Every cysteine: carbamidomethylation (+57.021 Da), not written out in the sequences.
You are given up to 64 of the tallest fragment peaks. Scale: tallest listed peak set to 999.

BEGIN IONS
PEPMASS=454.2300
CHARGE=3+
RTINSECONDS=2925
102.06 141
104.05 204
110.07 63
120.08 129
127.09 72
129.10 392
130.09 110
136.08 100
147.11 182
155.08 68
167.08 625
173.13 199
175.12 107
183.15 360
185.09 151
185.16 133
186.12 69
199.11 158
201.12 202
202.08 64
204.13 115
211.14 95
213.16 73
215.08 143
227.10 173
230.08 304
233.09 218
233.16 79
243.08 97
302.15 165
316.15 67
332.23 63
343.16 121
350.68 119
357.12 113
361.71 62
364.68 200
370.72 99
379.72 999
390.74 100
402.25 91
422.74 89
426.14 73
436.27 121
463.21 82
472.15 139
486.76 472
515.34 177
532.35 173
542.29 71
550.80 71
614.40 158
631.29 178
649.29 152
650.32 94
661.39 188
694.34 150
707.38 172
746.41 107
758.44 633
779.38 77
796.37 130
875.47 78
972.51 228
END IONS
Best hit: EMNDLPESLKGK (confident)
Monoisotopic mass: 1359.6704 Da | Precursor mass error: -1.6 ppm | Matched intensity: 40% | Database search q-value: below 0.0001 | Source protein: ATP synthase subunit alpha (atpA, A0A6N2U709) | Position in protein: 321-332 | Measured neutral mass: 1359.668 Da | Stretches of unproven order: E1-M2, N3-D4, S8-L9
Assigned peaks:
102.06  a1
104.05  Imm-M
129.10  y1-H2O
130.09  y1-NH3
147.11  y1
186.12  y2-H2O
204.13  y2
233.09  a2
243.08  b2-H2O
332.23  y3
343.16  int NDL
357.12  b3-H2O
370.72  y7-H2O++
379.72  y7++
436.27  y8++
472.15  b4-H2O
532.35  y5
542.29  y10-NH3++
550.80  y10++
661.39  y6
758.44  y7

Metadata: The digest was prepared with trypsin. Fragmentation was carried out by HCD, with Orbitrap Exploris 480 as the instrument.